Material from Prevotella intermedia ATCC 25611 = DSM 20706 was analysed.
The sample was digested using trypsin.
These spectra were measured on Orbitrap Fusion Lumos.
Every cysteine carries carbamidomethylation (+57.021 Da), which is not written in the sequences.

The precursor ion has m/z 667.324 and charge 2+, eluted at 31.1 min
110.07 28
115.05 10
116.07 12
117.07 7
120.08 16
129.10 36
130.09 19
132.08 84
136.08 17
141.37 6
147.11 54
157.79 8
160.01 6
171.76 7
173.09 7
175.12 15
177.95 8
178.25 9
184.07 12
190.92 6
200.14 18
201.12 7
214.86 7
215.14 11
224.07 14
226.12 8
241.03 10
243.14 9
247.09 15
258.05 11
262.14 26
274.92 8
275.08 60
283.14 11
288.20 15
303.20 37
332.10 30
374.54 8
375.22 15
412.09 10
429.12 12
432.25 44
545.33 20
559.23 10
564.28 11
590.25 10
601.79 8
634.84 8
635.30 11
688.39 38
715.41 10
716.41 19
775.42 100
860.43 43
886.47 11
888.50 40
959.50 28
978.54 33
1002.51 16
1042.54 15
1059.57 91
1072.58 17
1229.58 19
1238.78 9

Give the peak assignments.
{"147.11": "y1 +K", "303.20": "y3 +GV", "432.25": "y4 +E", "545.33": "y5 +I", "688.39": "y6 +E[Methyl]", "775.42": "y7 +S", "888.50": "y8 +L", "1059.57": "y10 +GN", "275.08": "b2 +NC", "332.10": "b3 +G", "559.23": "b5 +NL", "129.10": "y1-H2O", "130.09": "y1-NH3", "1042.54": "y10-NH3", "601.79": "y11-NH3++", "258.05": "b2-NH3", "429.12": "b4-NH3", "247.09": "a2", "201.12": "internal LS"}

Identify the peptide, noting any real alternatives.
  NCGNLSE[Methyl]IEGVK - 0.90

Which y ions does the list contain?
y1, y3, y4, y5, y6, y7, y8 and y10.

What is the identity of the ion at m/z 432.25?
The signal at m/z 432.25 is annotated y4: the last 4 residues (EGVK), charge 1+.

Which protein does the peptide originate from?
Peptidase (CUB97_09605, A0A2M8M370), residues 247 to 258; it is shared, with other genes numbering 7.